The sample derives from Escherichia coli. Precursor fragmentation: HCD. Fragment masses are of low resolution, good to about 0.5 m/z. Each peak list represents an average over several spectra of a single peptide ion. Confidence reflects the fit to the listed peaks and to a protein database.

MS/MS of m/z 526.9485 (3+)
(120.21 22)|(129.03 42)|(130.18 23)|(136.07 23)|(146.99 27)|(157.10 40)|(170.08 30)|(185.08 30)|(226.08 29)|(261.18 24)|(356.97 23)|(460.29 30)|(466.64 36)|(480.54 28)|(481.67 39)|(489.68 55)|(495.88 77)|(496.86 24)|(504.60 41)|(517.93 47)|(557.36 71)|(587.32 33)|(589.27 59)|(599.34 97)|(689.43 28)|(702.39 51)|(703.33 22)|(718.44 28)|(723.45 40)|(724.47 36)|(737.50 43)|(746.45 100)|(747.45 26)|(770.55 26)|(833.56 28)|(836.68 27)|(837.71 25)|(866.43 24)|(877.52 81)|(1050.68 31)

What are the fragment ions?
{"746.45": "b6", "599.34": "b5", "877.52": "b7", "495.88": "b8++", "589.27": "y5", "702.39": "y6", "129.03": "a1 or y1-H2O", "460.29": "y4", "833.56": "y7", "146.99": "y1", "747.45": "b6 isotope", "261.18": "y2", "136.07": "b2++", "703.33": "y6 isotope", "120.21": "imm F"}

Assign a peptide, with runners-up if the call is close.
RISLEFMLEQANK
Conf.: 99%

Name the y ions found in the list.
y1, y2, y4, y5, y6 and y7.

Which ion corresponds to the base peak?
For m/z 746.45, the assignment is b6: the first 6 residues (RISLEF), charge 1+.

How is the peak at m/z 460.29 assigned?
m/z 460.29 is labelled y4, which refers to the last 4 residues (QANK), charge 1+.